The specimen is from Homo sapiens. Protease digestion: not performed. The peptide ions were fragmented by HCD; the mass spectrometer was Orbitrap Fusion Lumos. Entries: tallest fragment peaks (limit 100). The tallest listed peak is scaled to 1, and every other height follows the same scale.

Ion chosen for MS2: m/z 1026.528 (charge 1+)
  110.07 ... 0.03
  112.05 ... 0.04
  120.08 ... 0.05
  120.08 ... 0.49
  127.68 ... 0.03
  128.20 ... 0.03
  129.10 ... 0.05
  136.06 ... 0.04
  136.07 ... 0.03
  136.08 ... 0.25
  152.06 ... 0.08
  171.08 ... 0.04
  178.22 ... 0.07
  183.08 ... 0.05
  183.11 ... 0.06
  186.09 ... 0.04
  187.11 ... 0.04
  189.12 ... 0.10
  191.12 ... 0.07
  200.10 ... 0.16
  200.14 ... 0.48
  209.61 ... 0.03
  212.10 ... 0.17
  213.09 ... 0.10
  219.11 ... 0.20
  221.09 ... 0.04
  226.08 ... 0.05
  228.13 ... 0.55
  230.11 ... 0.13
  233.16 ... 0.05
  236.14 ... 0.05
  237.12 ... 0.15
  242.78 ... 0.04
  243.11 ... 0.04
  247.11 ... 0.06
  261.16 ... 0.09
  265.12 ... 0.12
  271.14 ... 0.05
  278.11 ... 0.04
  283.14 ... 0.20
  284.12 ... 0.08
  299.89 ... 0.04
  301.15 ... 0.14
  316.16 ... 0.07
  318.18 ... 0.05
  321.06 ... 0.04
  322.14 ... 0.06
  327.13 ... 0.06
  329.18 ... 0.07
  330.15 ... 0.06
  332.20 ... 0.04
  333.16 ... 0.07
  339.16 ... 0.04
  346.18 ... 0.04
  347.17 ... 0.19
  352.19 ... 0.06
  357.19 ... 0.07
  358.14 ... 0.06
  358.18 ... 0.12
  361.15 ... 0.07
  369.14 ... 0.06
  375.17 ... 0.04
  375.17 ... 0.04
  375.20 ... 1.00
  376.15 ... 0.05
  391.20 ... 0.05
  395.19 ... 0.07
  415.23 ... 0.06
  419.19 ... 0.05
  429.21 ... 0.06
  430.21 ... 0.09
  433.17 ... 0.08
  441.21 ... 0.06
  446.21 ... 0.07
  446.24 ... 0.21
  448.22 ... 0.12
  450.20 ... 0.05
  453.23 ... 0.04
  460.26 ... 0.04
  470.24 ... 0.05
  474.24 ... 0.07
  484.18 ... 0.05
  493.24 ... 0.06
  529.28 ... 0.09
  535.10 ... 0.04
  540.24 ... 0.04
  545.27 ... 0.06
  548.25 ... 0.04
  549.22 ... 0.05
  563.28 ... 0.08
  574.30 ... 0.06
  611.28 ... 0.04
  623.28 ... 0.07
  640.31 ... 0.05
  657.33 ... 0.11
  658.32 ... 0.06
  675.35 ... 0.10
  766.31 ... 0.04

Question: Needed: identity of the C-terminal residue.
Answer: L/I, leucine or isoleucine.

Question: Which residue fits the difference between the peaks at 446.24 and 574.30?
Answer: The match is glutamine (Q): gap 128.06, residue mass 128.06.

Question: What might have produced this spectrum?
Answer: NLFAQTYGL
Estimated confidence: 99%

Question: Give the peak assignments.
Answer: 189.12 = y2; 352.19 = y3; 453.23 = y4; 228.13 = b2; 375.20 = b3; 446.24 = b4; 574.30 = b5; 675.35 = b6; 563.28 = y5-H2O; 429.21 = b4-NH3; 657.33 = b6-H2O; 658.32 = b6-NH3; 200.14 = a2; 283.14 = internal-AQT-H2O; 301.15 = internal-AQT; 322.14 = internal-TYG; 347.17 = internal-FAQ; 448.22 = internal-FAQT; 450.20 = internal-QTYG; 120.08 = immonium F; 136.08 = immonium Y

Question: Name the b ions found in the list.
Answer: b2, b3, b4, b5 and b6.